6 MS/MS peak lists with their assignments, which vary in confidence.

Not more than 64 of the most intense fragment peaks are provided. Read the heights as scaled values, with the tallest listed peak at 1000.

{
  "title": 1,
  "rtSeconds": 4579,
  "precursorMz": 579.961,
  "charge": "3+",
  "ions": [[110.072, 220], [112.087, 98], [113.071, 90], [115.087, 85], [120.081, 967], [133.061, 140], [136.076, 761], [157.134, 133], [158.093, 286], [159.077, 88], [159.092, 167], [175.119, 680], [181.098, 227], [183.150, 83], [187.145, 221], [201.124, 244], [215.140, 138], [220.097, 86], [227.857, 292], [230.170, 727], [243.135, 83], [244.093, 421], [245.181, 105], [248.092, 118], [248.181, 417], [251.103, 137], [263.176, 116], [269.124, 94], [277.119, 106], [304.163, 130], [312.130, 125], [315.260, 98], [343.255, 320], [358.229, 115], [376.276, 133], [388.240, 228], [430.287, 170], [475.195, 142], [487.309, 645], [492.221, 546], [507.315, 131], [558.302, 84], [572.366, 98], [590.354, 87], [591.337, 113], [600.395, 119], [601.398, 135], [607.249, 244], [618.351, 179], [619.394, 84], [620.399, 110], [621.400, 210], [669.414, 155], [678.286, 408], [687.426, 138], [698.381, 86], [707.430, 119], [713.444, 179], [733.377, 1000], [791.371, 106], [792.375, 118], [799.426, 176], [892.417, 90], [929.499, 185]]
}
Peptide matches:
#1 [TMT6plex]-LSGMDITLADYD[Dehydrated]GR	0.85
#2 anything else	0.15
Elemental formula: C72[13C]4H121N18[15N]O25S
Backbone bonds with an ion: 11 of 13
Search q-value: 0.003
Peak identities:
immonium R-NH3: 112.087
immonium Y: 136.076
y1-NH3: 158.093
y1: 175.119
internal IT-CO: 187.145
internal IT: 215.140
intact tag: 230.170
y3-NH3: 312.130
a1: 315.260
b1: 343.255
b2: 430.287
y4-NH3: 475.195
b3: 487.309
y4: 492.221
a4: 590.354
y5: 607.249
b4: 618.351
y6: 678.286
b5: 733.377
y7: 791.371
y8: 892.417
b7-H2O: 929.499

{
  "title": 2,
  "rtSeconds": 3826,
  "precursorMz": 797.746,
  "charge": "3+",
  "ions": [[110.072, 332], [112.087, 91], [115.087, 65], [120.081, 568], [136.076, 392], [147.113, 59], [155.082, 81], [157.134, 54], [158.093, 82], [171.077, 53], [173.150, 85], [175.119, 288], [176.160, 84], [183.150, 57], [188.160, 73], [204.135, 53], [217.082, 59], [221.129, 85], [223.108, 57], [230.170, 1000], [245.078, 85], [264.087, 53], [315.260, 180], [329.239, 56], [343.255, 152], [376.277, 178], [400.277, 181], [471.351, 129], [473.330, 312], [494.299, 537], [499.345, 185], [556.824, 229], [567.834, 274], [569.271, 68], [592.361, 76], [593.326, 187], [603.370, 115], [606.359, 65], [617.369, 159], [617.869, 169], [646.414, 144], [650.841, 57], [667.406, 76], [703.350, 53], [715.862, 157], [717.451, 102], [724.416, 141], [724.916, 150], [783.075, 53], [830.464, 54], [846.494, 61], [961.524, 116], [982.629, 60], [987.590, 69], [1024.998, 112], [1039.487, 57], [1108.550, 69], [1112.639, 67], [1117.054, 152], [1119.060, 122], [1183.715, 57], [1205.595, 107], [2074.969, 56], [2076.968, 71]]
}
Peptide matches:
#1 [TMT6plex]-IGVFAEDEDTTGK[TMT6plex]SYSGR as its M+1 isotope	0.99
Elemental formula: C98[13C]8H166N24[15N]2O36
Backbone bonds with an ion: 11 of 17
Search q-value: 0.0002
Peak identities:
immonium R-NH3: 112.087
immonium F: 120.081
immonium Y: 136.076
y1-NH3: 158.093
y1: 175.119
intact tag: 230.170
a1: 315.260
b1: 343.255
b2: 400.277
a3: 471.351
b3: 499.345
y5: 569.271
y9^2+: 593.326
internal TGK[TMT6plex]S: 603.370
b4: 646.414
y10^2+: 650.841
b5: 717.451
b6: 846.494
b7: 961.524
b9: 1205.595

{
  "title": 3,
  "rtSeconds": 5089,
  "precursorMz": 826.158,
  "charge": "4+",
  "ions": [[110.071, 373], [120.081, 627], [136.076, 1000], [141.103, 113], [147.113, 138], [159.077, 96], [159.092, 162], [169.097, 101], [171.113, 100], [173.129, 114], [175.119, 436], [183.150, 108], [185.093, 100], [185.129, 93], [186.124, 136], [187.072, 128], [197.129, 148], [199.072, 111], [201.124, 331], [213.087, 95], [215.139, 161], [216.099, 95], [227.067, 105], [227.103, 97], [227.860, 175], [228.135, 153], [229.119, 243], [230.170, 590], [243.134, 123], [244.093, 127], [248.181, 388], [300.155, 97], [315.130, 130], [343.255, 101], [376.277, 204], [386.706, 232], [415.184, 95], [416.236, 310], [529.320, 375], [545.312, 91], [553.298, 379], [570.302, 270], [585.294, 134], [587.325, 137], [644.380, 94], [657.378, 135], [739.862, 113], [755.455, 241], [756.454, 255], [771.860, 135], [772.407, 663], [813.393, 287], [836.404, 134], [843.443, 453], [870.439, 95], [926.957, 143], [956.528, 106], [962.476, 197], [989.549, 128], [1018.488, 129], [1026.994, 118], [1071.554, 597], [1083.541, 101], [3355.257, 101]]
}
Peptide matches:
#1 [TMT6plex]-GEIQDALDIEANLFGNSDLRHEPM[Oxidation]NTR as its M+1 isotope	0.70
#2 [TMT6plex]-GEIQDALDIEANLFGNSDLRH[Oxidation]EPMNTR as its M+1 isotope	0.10
#3 anything else	0.20
Positional isomers that this scan does not fully resolve.
Peak identities for the leading candidate:
immonium H: 110.071
immonium F: 120.081
y1: 175.119
intact tag: 230.170
internal DAL: 300.155
internal QDA: 315.130
internal DALD: 415.184
b2: 416.236
b3: 529.320
y9-CH4SO^2+: 553.298
y5-CH4SO: 570.302
y9^2+: 585.294
b4: 657.378
y13-CH4SO^2+: 739.862
y13^2+: 771.860
b5: 772.407
y7-CH4SO: 836.404
b6: 843.443
b7: 956.528
y25^3+: 962.476
b8: 1071.554

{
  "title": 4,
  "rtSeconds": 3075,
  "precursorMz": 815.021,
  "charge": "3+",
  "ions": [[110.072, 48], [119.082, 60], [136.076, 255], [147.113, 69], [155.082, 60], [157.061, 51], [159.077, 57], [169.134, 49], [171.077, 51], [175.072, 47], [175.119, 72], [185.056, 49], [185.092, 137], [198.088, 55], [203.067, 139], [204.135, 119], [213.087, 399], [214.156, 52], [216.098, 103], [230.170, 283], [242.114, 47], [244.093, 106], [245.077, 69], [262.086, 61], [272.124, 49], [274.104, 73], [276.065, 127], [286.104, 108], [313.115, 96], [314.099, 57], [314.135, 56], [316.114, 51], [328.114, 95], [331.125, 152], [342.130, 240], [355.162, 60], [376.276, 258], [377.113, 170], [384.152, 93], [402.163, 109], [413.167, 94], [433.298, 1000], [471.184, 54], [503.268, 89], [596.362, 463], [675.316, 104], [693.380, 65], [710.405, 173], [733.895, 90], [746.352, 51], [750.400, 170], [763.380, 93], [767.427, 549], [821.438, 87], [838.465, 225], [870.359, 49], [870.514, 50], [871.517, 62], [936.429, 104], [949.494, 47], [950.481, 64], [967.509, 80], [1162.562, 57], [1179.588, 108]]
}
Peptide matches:
#1 SDAGASQDGVTC[Carbamidomethyl]DPDEAGNYGK[TMT6plex]	0.99
Elemental formula: C95[13C]4H152N27[15N]O42S
Backbone bonds with an ion: 12 of 21
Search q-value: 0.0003
Peak identities:
immonium Y: 136.076
internal AS: 159.077
a2: 175.072
b2-H2O: 185.056
internal DP-CO: 185.092
internal SQ-H2O: 198.088
b2: 203.067
internal DP: 213.087
internal SQ: 216.098
intact tag: 230.170
internal QD: 244.093
internal DE: 245.077
internal TC[Carbamidomethyl]: 262.086
internal DGV: 272.124
b3: 274.104
internal C[Carbamidomethyl]D: 276.065
b4-H2O: 313.115
internal DEA: 316.114
internal DPD: 328.114
b4: 331.125
internal PDE: 342.130
y1: 376.276
internal TC[Carbamidomethyl]D: 377.113
b5-H2O: 384.152
b5: 402.163
internal PDEA: 413.167
y2: 433.298
b6-H2O: 471.184
y3: 596.362
y4-NH3: 693.380
y4: 710.405
y5-NH3: 750.400
y5: 767.427
y6-NH3: 821.438
y6: 838.465
b10-H2O: 870.359
y7-H2O: 949.494
y7-NH3: 950.481
y7: 967.509
y9-NH3: 1162.562
y9: 1179.588

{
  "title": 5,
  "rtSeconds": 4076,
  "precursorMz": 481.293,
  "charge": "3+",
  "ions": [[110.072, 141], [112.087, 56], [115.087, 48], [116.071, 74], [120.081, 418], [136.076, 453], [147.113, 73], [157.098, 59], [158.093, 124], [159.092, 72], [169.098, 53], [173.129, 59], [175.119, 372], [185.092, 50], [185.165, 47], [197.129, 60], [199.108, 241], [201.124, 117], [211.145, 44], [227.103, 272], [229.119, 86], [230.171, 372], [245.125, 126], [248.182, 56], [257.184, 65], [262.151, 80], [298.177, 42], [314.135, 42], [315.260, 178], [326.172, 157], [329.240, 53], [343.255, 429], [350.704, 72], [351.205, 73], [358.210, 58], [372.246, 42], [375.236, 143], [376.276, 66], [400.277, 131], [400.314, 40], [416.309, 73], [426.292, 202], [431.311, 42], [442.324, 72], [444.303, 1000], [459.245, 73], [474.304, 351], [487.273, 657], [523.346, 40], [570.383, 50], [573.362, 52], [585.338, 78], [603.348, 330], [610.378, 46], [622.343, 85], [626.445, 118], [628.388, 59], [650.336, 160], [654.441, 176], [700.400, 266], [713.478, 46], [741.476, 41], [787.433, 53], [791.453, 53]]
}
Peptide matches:
#1 [TMT6plex]-LTPLSPEVISR as its M+1 isotope	0.99
Elemental formula: C62[13C]4H114N15[15N]O19
Backbone bonds with an ion: 9 of 10
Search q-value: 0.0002
Peak identities:
immonium R-NH3: 112.087
internal SP-CO: 157.098
y1-NH3: 158.093
internal LS-CO: 173.129
y1: 175.119
internal SP: 185.092
internal TP: 199.108
internal LS: 201.124
internal PL: 211.145
internal PE: 227.103
internal EV: 229.119
intact tag: 230.171
y2-NH3: 245.125
y2: 262.151
internal PLS: 298.177
internal SPE: 314.135
a1: 315.260
internal PEV: 326.172
b1: 343.255
y6^2+: 350.704
y6^2+ M+1: 351.205
y3-NH3: 358.210
y3: 375.236
a2: 416.309
b2-H2O: 426.292
b2: 444.303
y4: 474.304
b3-H2O: 523.346
y5-H2O: 585.338
y5: 603.348
a4: 626.445
b4: 654.441
y6: 700.400
a5: 713.478
b5: 741.476
y7: 787.433

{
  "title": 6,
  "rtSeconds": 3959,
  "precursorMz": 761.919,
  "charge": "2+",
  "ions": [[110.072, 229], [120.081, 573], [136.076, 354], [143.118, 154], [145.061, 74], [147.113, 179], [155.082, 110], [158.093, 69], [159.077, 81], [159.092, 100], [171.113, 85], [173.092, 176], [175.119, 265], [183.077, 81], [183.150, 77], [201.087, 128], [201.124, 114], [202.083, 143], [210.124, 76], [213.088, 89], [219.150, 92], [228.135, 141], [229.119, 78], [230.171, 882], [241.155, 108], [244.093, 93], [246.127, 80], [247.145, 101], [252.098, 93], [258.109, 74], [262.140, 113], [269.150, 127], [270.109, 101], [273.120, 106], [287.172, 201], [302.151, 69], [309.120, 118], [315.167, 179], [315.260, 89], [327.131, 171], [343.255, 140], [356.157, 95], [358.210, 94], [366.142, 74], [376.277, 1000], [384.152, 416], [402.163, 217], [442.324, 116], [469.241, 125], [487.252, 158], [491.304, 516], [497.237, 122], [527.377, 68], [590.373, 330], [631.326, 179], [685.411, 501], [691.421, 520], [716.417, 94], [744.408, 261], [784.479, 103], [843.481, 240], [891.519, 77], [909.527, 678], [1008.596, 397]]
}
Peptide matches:
#1 EASGGIVFATVDK[TMT6plex]	0.99
Elemental formula: C65[13C]4H112N15[15N]O22
Backbone bonds with an ion: 8 of 12
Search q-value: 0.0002
Peak identities:
immonium F: 120.081
internal GI-CO: 143.118
internal SG: 145.061
internal AS: 159.077
internal GI: 171.113
a2: 173.092
b2-H2O: 183.077
b2: 201.087
internal TV: 201.124
internal SGG: 202.083
internal VF-CO: 219.150
internal GGI: 228.135
intact tag: 230.171
internal VF: 247.145
b3-H2O: 270.109
internal ASGG: 273.120
internal SGGI: 315.167
b4-H2O: 327.131
y1: 376.277
b5-H2O: 384.152
b5: 402.163
y2: 491.304
b6-H2O: 497.237
y3: 590.373
y4: 691.421
y6-H2O: 891.519
y6: 909.527
y7: 1008.596

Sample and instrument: Origin (species): Drosophila melanogaster. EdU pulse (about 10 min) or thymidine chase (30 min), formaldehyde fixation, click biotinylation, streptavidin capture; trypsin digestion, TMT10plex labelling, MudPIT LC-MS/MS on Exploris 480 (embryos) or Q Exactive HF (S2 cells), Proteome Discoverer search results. Sample details: extract: iPOND streptavidin pull-down of EdU-labelled nascent chromatin; multiplexed conditions: EdU pulse and thymidine chase replicates. Proteins were cut into peptides with trypsin. Fragmented using HCD.